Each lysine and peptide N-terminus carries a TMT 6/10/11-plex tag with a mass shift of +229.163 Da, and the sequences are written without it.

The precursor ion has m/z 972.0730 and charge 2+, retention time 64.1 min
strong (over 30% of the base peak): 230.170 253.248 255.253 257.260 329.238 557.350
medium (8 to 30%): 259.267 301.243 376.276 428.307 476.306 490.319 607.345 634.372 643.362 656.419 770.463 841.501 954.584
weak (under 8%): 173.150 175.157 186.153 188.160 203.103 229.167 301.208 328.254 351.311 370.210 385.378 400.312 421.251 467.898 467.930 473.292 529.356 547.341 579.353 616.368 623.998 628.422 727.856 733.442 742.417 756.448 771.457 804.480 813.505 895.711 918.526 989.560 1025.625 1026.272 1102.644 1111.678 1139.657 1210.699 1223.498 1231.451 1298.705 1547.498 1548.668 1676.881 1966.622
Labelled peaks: 376.276 -> y1, 490.319 -> y2, 547.341 -> y3, 634.372 -> y4, 733.442 -> y5, 804.480 -> y6, 918.526 -> y7, 989.560 -> y8, 1102.644 -> y9, 329.238 -> b1, 428.307 -> b2, 557.350 -> b3, 656.419 -> b4, 770.463 -> b5, 841.501 -> b6, 954.584 -> b7, 1025.625 -> b8, 1139.657 -> b9, 1210.699 -> b10, 473.292 -> y2-NH3, 616.368 -> y4-H2O, 301.243 -> a1, 400.312 -> a2, 529.356 -> a3, 628.422 -> a4, 813.505 -> a6, 370.210 -> int NALA, 230.170 -> tag ion
Peptide call: VVEVNALANAVSGNK
Assignment confidence: near certain
Modified residues: only the fixed ones
Theoretical neutral mass: 1942.1253 Da
Mass error: +3.2 ppm
Bonds covered: 14 of 14
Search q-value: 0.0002

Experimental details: The specimen is from Lathyrus oleraceus subsp. oleraceus. The protease used was trypsin. Recorded on Q Exactive.